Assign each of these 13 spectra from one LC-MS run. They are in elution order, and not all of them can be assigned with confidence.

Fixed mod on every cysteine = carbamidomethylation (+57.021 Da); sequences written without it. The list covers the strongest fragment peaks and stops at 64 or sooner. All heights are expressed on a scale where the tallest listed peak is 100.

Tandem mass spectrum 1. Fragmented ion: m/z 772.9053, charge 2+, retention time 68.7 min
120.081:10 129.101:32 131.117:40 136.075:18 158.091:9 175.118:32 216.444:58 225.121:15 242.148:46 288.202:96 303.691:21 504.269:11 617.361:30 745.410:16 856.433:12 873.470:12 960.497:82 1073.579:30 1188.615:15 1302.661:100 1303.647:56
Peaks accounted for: none
Plausible peptides: none found

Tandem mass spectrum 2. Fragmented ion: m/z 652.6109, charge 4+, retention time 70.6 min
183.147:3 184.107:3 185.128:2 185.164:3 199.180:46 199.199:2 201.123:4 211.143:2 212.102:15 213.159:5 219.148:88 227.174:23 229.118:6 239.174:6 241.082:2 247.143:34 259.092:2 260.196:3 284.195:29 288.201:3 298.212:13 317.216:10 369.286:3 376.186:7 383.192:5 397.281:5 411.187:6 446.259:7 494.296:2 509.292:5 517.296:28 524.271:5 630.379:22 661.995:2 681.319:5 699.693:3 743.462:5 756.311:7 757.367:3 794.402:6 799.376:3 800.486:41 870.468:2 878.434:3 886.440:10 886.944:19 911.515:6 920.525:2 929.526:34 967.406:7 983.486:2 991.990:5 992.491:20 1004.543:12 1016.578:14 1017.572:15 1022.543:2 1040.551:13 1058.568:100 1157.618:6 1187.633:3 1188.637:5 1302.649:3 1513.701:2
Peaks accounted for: none
Plausible peptides: not identified

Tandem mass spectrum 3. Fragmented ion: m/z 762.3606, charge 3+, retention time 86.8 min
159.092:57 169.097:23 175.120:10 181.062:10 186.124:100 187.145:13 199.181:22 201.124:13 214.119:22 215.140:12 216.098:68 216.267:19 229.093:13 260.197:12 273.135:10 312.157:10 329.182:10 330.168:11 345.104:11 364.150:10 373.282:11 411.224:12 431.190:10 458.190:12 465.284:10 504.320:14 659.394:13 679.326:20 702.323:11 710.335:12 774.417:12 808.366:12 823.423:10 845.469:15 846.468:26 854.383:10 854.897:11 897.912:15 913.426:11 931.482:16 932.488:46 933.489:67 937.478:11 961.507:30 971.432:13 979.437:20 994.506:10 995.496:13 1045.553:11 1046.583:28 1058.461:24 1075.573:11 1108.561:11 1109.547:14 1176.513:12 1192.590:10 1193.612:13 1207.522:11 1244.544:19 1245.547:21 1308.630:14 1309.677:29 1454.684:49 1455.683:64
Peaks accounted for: none
Plausible peptides: unidentified

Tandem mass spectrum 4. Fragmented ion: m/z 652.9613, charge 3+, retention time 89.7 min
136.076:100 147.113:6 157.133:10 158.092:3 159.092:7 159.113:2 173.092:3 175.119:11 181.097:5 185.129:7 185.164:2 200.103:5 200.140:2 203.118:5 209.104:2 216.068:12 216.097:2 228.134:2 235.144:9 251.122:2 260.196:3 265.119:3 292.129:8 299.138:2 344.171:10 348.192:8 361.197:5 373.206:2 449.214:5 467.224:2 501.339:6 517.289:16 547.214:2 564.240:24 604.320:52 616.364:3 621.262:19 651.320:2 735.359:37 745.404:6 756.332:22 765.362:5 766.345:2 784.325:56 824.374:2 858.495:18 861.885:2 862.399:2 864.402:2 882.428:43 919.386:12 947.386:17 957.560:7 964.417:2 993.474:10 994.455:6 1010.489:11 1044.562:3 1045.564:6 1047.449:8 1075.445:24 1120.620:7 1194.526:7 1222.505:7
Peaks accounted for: none
Plausible peptides: unknown

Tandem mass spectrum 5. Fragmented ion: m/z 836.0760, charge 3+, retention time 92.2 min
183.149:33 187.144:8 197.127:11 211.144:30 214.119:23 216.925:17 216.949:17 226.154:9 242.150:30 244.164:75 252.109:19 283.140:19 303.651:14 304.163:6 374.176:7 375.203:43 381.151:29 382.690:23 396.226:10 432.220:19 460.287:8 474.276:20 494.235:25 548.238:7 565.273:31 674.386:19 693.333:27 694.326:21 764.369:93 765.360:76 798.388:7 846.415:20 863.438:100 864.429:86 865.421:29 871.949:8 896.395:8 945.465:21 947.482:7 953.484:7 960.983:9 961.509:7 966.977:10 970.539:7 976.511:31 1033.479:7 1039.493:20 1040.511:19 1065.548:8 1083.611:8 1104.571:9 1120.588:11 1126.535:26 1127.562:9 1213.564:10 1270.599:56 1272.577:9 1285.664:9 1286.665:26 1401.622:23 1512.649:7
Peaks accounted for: none
Plausible peptides: unidentified

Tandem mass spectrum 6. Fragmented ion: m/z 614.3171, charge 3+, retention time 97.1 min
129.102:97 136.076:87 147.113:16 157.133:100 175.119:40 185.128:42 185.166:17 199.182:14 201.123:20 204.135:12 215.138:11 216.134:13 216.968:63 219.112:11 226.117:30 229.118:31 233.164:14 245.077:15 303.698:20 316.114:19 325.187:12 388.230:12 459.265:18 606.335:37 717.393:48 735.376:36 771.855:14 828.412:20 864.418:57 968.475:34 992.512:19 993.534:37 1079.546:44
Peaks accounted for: none
Plausible peptides: not identified
A peptide near this m/z would explain some peaks: AIIDEAFSKEEFAAAAR (3+, m/z 613.65): 175.119 -> y1; 185.128 -> b2; 388.230 -> y4; 459.265 -> y5; 606.335 -> y6; 735.376 -> y7; 864.418 -> y8; 992.512 -> y9; 1079.546 -> y10

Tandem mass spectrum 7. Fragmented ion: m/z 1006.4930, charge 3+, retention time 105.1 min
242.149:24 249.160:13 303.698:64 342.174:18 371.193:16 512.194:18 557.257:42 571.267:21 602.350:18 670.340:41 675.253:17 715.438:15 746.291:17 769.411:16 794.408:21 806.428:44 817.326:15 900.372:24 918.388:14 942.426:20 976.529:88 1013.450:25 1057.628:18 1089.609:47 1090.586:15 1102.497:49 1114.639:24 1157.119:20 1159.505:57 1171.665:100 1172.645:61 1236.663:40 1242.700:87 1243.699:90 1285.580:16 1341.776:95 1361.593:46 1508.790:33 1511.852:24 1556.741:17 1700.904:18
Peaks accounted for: none
Plausible peptides: unidentified

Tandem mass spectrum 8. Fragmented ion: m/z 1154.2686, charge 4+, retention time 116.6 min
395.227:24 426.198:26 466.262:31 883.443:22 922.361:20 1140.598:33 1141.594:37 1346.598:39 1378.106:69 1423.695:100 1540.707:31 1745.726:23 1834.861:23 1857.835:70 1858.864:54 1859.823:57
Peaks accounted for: none
Plausible peptides: no reliable match

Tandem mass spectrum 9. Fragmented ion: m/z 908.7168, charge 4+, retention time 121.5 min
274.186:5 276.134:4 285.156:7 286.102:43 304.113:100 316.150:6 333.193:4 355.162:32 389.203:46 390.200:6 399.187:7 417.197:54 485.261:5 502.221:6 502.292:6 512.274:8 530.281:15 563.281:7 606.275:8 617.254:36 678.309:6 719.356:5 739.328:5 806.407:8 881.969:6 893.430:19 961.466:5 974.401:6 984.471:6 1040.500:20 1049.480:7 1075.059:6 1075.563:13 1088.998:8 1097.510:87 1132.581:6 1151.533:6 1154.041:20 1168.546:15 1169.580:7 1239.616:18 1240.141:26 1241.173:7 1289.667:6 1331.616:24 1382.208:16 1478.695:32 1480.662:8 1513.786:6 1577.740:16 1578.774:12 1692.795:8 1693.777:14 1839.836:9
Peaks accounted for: none
Plausible peptides: unassigned
A peptide near this m/z would explain some peaks: TSDILPEQFDVFYQFSKDETWK (3+, m/z 908.43): 304.113 -> b3; 333.193 -> y2; 417.197 -> b4; 530.281 -> b5; 563.281 -> y4; 678.309 -> y5; 806.407 -> y6; 1040.500 -> y8; 1478.695 -> y11; 1692.795 -> y13

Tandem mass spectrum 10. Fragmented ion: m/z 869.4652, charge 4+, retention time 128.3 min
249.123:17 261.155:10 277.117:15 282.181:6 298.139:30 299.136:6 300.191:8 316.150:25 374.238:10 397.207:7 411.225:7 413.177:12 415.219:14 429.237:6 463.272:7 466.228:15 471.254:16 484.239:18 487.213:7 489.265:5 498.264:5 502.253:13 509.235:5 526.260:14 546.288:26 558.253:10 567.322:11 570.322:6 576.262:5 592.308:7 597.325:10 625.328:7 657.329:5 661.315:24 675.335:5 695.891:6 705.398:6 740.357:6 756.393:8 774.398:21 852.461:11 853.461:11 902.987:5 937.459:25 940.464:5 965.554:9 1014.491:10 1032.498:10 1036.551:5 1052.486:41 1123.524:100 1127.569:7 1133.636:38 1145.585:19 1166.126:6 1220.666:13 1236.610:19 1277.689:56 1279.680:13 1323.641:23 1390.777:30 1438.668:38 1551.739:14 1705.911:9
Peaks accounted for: none
Plausible peptides: unidentified
A peptide near this m/z would explain some peaks: SVIDSIADYLDGDLNK (2+, m/z 869.43): 261.155 -> y2; 300.191 -> b3; 374.238 -> y3; 415.219 -> b4; 489.265 -> y4; 502.253 -> b5; 546.288 -> y5; 661.315 -> y6; 774.398 -> y7; 937.459 -> y8; 1052.486 -> y9; 1123.524 -> y10; 1236.610 -> y11; 1323.641 -> y12; 1438.668 -> y13

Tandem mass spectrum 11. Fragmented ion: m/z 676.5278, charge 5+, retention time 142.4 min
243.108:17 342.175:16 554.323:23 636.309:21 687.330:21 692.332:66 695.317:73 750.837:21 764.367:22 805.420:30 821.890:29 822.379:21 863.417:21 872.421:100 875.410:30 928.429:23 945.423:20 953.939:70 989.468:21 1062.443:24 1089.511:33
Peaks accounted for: none
Plausible peptides: not identified

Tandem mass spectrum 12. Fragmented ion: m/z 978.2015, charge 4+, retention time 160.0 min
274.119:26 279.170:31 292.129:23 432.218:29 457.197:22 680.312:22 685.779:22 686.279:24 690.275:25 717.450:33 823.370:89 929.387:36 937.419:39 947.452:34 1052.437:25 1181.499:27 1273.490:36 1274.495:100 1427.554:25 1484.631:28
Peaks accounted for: none
Plausible peptides: no confident match

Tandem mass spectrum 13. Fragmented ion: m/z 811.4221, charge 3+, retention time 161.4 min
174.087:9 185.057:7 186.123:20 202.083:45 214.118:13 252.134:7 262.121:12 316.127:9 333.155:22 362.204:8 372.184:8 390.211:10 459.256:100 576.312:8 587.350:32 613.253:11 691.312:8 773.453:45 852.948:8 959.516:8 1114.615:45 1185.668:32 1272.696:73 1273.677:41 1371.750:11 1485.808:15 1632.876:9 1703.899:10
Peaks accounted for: none
Plausible peptides: unidentified

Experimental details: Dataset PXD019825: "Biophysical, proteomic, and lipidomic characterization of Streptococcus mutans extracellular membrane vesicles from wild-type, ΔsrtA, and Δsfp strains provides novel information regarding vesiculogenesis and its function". The biological material was derived from Streptococcus mutans serotype C. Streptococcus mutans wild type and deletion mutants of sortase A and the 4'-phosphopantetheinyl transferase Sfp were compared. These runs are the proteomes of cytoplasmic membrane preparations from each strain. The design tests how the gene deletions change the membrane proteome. Digested with trypsin. The peptides were measured on Q Exactive HF.